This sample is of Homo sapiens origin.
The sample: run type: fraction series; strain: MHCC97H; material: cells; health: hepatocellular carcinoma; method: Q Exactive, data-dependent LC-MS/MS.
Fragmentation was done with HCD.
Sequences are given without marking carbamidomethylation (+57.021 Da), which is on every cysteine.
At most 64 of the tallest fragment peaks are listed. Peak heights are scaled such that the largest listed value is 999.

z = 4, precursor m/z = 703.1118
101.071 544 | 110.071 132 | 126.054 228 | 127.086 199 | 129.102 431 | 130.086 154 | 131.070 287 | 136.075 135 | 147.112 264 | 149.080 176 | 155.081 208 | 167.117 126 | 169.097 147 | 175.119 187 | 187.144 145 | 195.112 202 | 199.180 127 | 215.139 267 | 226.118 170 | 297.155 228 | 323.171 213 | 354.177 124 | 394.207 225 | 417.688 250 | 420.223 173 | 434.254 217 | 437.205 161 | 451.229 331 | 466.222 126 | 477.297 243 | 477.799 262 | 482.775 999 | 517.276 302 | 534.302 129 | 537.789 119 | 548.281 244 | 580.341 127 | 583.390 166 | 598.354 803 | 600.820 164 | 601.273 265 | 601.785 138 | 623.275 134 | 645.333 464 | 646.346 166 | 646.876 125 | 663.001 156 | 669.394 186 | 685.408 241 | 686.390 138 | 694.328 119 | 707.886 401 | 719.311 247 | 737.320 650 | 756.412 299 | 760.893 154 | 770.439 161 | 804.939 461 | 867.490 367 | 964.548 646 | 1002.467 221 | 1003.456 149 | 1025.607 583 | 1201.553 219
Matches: {"GPPGGAGEGGPPAQAPPPPQQPPTAPPSGLK": "highly likely, 90%"}
Modifications: none; Molecular formula: C125H193N35O39; Precursor error: -0.5 ppm; Share of listed intensity explained: 66%; Protein: B-cell CLL/lymphoma 9-like protein (BCL9L, Q86UU0); Location: 433-463; Observed mass: 2808.418 Da; Order not fixed by the main ion series: G1-P2, P3-E8, P11-A13, Q14-A15, P18-Q21, P26-L30
Assigned peaks:
147.112,y1
598.354,y6
669.394,y7
770.439,y8
867.490,y9
434.254,y9^2
964.548,y10
482.775,y10^2
707.886,y14^2
756.412,y15^2
804.939,y16^2
155.081,b2
623.275,b8
737.320,b10
1002.467,b13
1201.553,b15
129.102,y1-H2O
130.086,y1-NH3
580.341,y6-H2O
719.311,b10-H2O
127.086,a2
167.117,internal-PP-CO
169.097,internal-PA
195.112,internal-PP
226.118,internal-PQ
297.155,internal-PAQ
323.171,internal-PPQ
354.177,internal-PQQ
394.207,internal-PPAQ
420.223,internal-PPPQ
451.229,internal-PPQQ
517.276,internal-PPPPQ
548.281,internal-PPPQQ
645.333,internal-PPPPQQ
101.071,imm(Q)